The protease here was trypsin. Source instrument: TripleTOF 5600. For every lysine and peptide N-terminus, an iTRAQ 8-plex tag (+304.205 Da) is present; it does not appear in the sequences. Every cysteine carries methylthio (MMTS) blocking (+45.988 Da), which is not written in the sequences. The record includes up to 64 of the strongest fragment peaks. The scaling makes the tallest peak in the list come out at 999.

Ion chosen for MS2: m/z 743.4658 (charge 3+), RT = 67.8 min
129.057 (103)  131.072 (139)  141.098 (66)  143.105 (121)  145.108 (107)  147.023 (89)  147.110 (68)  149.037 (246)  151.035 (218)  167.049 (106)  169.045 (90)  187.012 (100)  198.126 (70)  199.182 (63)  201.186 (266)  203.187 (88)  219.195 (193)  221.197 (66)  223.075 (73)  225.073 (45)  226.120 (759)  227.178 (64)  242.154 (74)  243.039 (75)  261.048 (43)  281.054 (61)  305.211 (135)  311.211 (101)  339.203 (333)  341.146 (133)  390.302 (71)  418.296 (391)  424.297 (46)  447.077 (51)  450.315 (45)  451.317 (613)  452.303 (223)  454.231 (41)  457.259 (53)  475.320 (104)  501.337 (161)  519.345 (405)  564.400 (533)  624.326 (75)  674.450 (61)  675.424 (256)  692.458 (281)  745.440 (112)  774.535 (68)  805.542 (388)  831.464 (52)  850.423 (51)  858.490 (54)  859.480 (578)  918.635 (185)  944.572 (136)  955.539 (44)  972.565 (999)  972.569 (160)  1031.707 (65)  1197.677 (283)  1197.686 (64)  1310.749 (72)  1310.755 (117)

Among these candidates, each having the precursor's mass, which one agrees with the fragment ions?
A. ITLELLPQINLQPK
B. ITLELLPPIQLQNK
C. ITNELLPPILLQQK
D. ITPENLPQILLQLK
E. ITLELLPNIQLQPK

Option D, ITPENLPQILLQLK. The counts of b and y ions that match are 3 for A, 3 for B, 3 for C, 13 for D and 3 for E.

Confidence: 0.99
What each peak is: 972.565 -> b6, 226.120 -> internal PQ, 451.317 -> y1, 859.480 -> b5, 564.400 -> y2, 519.345 -> b2, 418.296 -> b1, 805.542 -> y4, 339.203 -> internal LPQ, 1197.677 -> b8, 692.458 -> y3, 918.635 -> y5, 501.337 -> b2-H2O, 944.572 -> a6, 305.211 -> whole tag, 341.146 -> internal PEN, 1310.755 -> b9, 745.440 -> b4, 390.302 -> a1, 1031.707 -> y6, 674.450 -> y3-H2O, 955.539 -> b6-NH3, 454.231 -> internal PENL